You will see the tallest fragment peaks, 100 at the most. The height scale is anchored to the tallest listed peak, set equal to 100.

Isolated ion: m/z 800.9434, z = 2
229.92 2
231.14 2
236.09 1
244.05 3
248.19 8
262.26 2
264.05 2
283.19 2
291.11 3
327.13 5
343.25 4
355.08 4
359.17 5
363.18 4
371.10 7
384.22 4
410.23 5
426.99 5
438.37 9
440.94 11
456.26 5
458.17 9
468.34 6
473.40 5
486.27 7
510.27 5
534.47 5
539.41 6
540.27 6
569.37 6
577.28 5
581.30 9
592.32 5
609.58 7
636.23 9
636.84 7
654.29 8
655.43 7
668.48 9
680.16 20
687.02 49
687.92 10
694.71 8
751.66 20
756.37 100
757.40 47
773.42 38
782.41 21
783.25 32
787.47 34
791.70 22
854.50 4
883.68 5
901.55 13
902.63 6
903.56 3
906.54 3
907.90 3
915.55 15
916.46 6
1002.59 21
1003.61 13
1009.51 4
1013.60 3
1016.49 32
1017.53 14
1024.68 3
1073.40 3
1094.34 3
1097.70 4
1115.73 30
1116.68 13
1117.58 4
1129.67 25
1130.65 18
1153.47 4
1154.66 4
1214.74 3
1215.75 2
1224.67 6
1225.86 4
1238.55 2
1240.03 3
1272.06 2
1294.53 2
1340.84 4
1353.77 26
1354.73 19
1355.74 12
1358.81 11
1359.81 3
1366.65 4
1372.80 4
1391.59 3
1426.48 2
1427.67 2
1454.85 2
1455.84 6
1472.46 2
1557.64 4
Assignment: VE[Methyl]SGVLTKPVEAETK, probability 0.70
Fragment matches: {"231.14": "y2-NH3", "248.19": "y2", "458.17": "a5", "468.34": "b5-H2O", "486.27": "b5", "577.28": "y5", "581.30": "b6-H2O", "680.16": "y13++", "751.66": "y14++", "773.42": "y7", "901.55": "y8", "902.63": "y8 isotope", "1002.59": "y9", "1003.61": "y9 isotope", "1024.68": "b10", "1097.70": "y10-H2O", "1115.73": "y10", "1116.68": "y10 isotope", "1214.74": "y11", "1215.75": "y11 isotope", "1224.67": "b12", "1225.86": "b12 isotope", "1340.84": "y13-H2O", "1353.77": "b13", "1354.73": "b13 isotope", "1358.81": "y13", "1359.81": "y13 isotope", "1454.85": "b14"}

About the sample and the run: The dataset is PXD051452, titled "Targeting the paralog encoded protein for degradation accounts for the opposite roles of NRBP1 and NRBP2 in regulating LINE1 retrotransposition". Sample: Homo sapiens. Sample details: strain: MCF-7; material: cells; extract: immunoprecipitate, in-gel trypsin digest. Protease for the digest: trypsin. Expect fragment mass errors of up to 0.5 m/z.